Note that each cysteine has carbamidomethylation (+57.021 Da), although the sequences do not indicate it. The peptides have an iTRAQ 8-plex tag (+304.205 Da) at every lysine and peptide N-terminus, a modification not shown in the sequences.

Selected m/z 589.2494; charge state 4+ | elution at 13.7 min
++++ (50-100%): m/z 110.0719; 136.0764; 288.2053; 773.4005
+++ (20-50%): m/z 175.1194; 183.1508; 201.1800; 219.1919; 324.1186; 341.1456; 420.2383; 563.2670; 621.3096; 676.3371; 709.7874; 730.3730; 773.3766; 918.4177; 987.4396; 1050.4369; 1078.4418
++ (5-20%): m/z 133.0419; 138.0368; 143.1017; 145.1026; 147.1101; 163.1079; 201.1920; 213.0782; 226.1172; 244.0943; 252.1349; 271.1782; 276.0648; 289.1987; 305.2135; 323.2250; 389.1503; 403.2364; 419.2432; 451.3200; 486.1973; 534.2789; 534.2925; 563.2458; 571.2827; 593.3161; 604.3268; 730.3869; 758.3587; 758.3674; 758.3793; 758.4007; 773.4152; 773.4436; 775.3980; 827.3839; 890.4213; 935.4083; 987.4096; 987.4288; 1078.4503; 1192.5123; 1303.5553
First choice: DNSHCCPQDYPICDIR
P(correct): 0.99
Mods: only the fixed ones
Molecular formula: C89[13C]7H148N29[15N]O33S3
Calculated monoisotopic mass: 2353.0192 Da
Bond coverage: 14 of 15
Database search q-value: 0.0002
Fragment matches: 175.1194 -> y1 | 288.2053 -> y2 | 403.2364 -> y3 | 563.2670 -> y4 | 676.3371 -> y5 | 773.4005 -> y6 | 420.2383 -> b1 | 534.2789 -> b2 | 621.3096 -> b3 | 758.3793 -> b4 | 918.4177 -> b5 | 1078.4418 -> b6 | 1303.5553 -> b8 | 709.7874 -> b9++ | 271.1782 -> y2-NH3 | 593.3161 -> a3 | 730.3869 -> a4 | 244.0943 -> int QD | 276.0648 -> int CD | 341.1456 -> int PQD | 389.1503 -> int ICD | 110.0719 -> immonium H | 133.0419 -> immonium C(cam) | 136.0764 -> immonium Y | 305.2135 -> tag ion

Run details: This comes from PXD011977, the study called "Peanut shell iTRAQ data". The sample was sourced from Arachis hypogaea. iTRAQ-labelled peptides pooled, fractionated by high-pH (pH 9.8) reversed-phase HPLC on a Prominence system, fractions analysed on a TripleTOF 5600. Conditions of this sample: run type: fraction series; material: shell; extract: high-pH reversed-phase peptide fraction; itraq channels: mixed treatment conditions. Protein digestion was performed with trypsin. The peptides were measured on TripleTOF 5600.